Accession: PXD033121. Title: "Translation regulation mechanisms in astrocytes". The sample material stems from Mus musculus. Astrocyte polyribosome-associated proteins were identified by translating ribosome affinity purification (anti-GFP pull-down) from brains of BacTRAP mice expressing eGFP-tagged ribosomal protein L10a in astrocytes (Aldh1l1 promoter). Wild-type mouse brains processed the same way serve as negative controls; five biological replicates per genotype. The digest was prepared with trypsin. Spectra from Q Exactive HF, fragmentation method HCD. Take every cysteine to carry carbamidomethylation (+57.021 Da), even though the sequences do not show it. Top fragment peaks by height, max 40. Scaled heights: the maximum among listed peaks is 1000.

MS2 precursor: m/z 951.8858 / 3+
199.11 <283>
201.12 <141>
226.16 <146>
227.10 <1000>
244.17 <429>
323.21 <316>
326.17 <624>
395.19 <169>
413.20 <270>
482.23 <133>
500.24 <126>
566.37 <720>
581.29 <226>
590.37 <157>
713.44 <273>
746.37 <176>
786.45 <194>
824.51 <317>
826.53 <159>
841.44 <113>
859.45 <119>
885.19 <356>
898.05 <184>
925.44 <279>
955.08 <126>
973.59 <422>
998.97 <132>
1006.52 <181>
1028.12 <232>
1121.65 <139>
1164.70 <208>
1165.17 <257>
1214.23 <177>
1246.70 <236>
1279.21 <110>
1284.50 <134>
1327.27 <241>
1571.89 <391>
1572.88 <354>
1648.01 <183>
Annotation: 244.17 y2, 1648.01 y15, 824.51 y15++, 898.05 y16++, 1028.12 y18++, 1164.70 y21++, 1214.23 y22++, 1327.27 y24++, 885.19 y24+++, 201.12 b2, 226.16 y2-H2O, 1246.70 b23-NH3++, 323.21 internal PPK, 326.17 internal VPE, 413.20 internal PEVS, 500.24 internal PEVSS
Sequence: TVPEVSSVFIFPPKPKDVLTITLTPK
Chance of being right: 0.90
PTMs: none
Molecular formula: C136H221N29O37
Calculated mass: 2852.6303 Da
Mass error: +1.8 ppm
Explained intensity: 40%
Neutral mass: 2852.636 Da
Specificity: one end was not made by the enzyme